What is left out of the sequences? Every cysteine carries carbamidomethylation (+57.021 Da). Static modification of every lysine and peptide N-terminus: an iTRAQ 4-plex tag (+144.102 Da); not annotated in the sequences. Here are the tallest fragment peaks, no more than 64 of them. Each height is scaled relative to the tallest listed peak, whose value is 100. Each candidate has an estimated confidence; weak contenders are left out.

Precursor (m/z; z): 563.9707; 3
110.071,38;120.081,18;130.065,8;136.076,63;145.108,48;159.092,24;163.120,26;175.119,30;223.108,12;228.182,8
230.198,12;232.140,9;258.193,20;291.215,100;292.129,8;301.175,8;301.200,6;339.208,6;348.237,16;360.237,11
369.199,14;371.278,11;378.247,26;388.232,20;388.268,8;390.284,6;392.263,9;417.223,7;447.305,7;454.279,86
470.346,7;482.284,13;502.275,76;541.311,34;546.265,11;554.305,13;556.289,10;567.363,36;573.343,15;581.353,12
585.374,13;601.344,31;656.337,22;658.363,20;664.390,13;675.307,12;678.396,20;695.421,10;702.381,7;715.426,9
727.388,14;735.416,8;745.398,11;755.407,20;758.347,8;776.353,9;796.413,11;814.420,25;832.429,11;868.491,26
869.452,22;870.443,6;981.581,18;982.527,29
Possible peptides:
#1 SGVNVGSSYQIYK: 0.99
Calculated mass: 1688.8977 Da; Precursor mass error: -4.4 ppm; Matched intensity: 47%; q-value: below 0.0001; Source protein: Tetratricopeptide repeat domain 39D (Ttc39d, Q0VF76); Protein positions: 191-203; Protein's organism: Mus musculus; Precursor neutral mass: 1688.890 Da; Residues the ladder does not order: G2-V3
Assigned peaks: 291.22 -> y1 | 454.28 -> y2 | 567.36 -> y3 | 695.42 -> y4 | 232.14 -> b1 | 388.23 -> b3 | 502.28 -> b4 | 601.34 -> b5 | 658.36 -> b6 | 745.40 -> b7 | 832.43 -> b8 | 678.40 -> y4-NH3 | 727.39 -> b7-H2O | 814.42 -> b8-H2O | 360.24 -> a3 | 292.13 -> int YQ | 136.08 -> imm. Y | 145.11 -> cleaved tag

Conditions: Sample species: Mus musculus. Recorded for this sample: material: sperm; itraq mix: Cmtm4 knockout and wild type. Proteolysis was carried out with trypsin. Acquired on Q Exactive.